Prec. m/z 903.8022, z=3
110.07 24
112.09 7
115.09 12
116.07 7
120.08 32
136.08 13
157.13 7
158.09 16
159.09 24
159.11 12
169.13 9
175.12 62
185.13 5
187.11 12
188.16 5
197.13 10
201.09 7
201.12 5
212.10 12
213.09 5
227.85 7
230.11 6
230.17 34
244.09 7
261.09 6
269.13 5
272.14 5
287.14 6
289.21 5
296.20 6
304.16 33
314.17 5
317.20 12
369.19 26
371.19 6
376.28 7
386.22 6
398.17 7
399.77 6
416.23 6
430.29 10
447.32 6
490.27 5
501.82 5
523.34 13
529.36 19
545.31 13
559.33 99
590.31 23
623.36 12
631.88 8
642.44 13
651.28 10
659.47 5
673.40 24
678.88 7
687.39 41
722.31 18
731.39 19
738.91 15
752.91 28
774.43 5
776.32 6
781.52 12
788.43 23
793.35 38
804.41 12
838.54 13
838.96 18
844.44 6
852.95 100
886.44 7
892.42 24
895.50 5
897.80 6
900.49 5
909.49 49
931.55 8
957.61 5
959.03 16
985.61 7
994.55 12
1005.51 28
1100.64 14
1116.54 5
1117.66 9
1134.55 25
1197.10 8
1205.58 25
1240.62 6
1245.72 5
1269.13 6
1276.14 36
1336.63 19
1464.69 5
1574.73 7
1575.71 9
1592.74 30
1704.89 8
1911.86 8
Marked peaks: 112.09: imm. R-NH3 | 120.08: imm. F | 158.09: y1-NH3 | 175.12: y1 | 201.09: int(AE) | 212.10: int(AAS-H2O) | 230.11: int(AAS) | 230.17: cleaved tag | 244.09: int(DQ) | 261.09: int(ME) | 287.14: y2-NH3 | 289.21: a1 | 304.16: y2 | 314.17: int(AEL) | 317.20: b1 | 399.77: b5²⁺ | 430.29: b2 | 501.82: b7²⁺ | 529.36: b3 | 559.33: b8²⁺ | 623.36: b9²⁺ | 642.44: b4 | 651.28: y5 | 678.88: b10-NH3²⁺ | 687.39: b10²⁺ | 722.31: y6 | 752.91: b11²⁺ | 776.32: y7-NH3 | 781.52: b5-NH3 | 788.43: b12²⁺ | 793.35: y7 | 838.54: b6-NH3 | 844.44: b13-NH3²⁺ | 852.95: b13²⁺ | 892.42: y8 | 897.80: precursor-H2O³⁺ | 900.49: b14-H2O²⁺ | 909.49: b14²⁺ | 959.03: b15²⁺ | 985.61: b7-NH3 | 994.55: b16²⁺ | 1005.51: y9 | 1100.64: b8-NH3 | 1116.54: y10-H2O | 1117.66: b8 | 1134.55: y10 | 1197.10: y21²⁺ | 1205.58: y11 | 1245.72: b9 | 1336.63: y12 | 1464.69: y13 | 1574.73: y14-H2O | 1575.71: y14-NH3 | 1592.74: y14 | 1704.89: b13 | 1911.86: y17
Best hit: (tmt)-SIVLRGFDQQMAELVAASMEER
ID confidence: 0.99
PTMs: a TMT 6/10/11-plex tag on the N-terminus
Formula: C113[13C]4H194N31[15N]O37S2
Calculated monoisotopic mass: 2708.3829 Da
Share of listed intensity explained: 69%
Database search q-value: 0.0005
From protein: Thioredoxin reductase 1, mitochondrial (Trxr1, P91938)
Location: 324-345
Order taken from the database: G6-F7, S18-E20

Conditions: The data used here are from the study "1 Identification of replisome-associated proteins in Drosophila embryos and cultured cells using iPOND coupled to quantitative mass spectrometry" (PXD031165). Origin (species): Drosophila melanogaster. Sample details: extract: iPOND streptavidin pull-down of EdU-labelled nascent chromatin; multiplexed conditions: EdU pulse and thymidine chase replicates. Protease for the digest: trypsin. The method of fragmentation was HCD.